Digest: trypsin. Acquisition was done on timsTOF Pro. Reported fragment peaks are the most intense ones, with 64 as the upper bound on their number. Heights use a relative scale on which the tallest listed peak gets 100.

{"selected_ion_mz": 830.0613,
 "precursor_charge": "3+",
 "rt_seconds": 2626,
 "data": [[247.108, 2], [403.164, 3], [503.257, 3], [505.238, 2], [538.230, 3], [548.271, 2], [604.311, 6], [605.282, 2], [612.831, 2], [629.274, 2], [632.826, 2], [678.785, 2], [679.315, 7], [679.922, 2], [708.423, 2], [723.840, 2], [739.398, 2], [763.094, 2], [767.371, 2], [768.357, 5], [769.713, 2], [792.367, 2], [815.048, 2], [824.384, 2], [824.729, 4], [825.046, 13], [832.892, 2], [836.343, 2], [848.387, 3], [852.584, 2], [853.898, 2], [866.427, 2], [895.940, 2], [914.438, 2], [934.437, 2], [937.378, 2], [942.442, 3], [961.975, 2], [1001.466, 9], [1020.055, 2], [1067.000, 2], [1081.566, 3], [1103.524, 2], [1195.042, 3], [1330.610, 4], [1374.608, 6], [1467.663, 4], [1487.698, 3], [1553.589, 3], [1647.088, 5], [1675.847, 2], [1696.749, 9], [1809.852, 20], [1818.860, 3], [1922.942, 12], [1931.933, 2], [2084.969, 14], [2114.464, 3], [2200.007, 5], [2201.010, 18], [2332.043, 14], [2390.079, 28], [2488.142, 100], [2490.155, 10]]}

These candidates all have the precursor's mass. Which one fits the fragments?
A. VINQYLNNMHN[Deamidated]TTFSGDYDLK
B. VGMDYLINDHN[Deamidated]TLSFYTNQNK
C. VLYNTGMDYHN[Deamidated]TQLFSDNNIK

B fits best. Matches (b and y ions) = 1 for A, 18 for B and 1 for C.

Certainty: 85%
Could also be: VGMDYLIN[Deamidated]DHNTLSFYTNQNK, 10%
Assigned peaks under the best match:
* 403.164 = b4+
* 503.257 = y4+
* 604.311 = y5+
* 678.785 = b12-H2O++
* 679.315 = b6+
* 767.371 = y6+
* 824.384 = parent-NH3+++
* 914.438 = y7+
* 961.975 = y16++
* 1001.466 = y8+
* 1195.042 = y20++
* 1330.610 = y11+
* 1374.608 = b12+
* 1467.663 = y12+
* 1487.698 = b13+
* 1696.749 = y14+
* 1809.852 = y15+
* 1922.942 = y16+
* 2201.010 = y18+
* 2332.043 = y19+
* 2488.142 = parent+